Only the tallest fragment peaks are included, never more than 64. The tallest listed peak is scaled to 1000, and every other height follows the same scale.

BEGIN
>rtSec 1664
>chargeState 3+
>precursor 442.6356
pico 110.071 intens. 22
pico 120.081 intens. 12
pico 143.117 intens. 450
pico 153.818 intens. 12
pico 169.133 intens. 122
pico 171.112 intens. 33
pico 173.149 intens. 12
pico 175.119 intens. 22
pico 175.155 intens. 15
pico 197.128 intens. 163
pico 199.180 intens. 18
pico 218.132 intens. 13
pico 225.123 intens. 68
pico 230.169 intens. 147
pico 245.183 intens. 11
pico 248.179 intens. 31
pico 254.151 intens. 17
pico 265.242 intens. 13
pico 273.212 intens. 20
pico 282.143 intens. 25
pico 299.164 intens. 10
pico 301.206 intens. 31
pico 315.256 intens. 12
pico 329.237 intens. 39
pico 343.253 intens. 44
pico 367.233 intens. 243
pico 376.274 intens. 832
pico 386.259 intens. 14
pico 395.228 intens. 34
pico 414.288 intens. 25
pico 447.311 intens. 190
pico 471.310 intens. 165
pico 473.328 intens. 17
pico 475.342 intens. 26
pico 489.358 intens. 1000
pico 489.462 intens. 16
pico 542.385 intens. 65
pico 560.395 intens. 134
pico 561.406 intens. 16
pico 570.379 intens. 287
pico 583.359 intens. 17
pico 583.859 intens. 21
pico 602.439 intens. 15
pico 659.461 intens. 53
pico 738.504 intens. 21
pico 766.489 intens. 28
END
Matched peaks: 376.27 -> y1 | 447.31 -> y2 | 560.40 -> y3 | 659.46 -> y4 | 301.21 -> b1 | 414.29 -> b2 | 471.31 -> b3 | 570.38 -> b4 | 542.39 -> y3-H2O | 273.21 -> a1 | 367.23 -> LGVP internal | 230.17 -> intact tag
Candidates, best first:
1. (+229.16)-ALGVPVIAK(+229.16) (0.99)
Modifications: a TMT 6/10/11-plex tag on the N-terminus and a TMT 6/10/11-plex tag on K9; Molecular formula: C57[13C]8H114N12[15N]2O14; Precursor mass error: +0.1 ppm; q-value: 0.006

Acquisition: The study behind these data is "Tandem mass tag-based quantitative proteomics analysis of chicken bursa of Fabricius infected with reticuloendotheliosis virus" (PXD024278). Sample: Gallus gallus. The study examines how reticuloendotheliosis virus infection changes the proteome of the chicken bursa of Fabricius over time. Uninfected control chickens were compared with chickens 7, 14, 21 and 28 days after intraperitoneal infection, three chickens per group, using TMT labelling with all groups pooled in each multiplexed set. Conditions of this sample: strain: specific-pathogen-free chicken; material: bursa of Fabricius; fraction: 5. The protease used was trypsin. Instrument and fragmentation method: Q Exactive Plus, HCD.